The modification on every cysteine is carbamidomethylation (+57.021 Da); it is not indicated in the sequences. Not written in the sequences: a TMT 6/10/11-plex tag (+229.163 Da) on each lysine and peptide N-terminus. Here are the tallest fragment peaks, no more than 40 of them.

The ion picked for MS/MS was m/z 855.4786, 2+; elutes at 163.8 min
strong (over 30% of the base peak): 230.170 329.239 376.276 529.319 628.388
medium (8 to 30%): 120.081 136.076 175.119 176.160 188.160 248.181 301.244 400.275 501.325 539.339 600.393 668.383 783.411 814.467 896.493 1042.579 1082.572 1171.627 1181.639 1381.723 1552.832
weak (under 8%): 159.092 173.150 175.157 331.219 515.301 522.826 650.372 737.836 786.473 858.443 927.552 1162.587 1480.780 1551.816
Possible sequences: {"VAEVWLDEYK": "near certain, 99%"}
Calculated mass: 1708.9442 Da; Intensity explained: 81%; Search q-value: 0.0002; Source protein: Polypeptide N-acetylgalactosaminyltransferase 5 (GALNT5, Q7Z7M9); Location: 748-757; Measured neutral mass: 1708.943 Da; Order not shown by the fragments: none
Matched peaks:
ion	m/z
intact tag	230.170
b3	529.319
b4	628.388
y1	376.276
b1	329.239
y3	668.383
a1	301.244
b5	814.467
y4	783.411
y2	539.339
y6	1082.572
b2	400.275
b7	1042.579
y5	896.493
a3	501.325
imm. Y	136.076
y9	1381.723
b8	1171.627
y7	1181.639
a4	600.393
imm. W	159.092
y3-18	650.372
a5	786.473
b6	927.552

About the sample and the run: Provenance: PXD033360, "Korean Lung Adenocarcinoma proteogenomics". Species sampled: Homo sapiens. Sample details: material: lung tissue; clinical group: never-smoker lung adenocarcinoma without EGFR or ALK alteration; extract: tryptic peptides, high-pH reversed-phase fraction, global proteome; fraction: 16. The protease used was trypsin. Instrument = Q Exactive; fragmentation = HCD.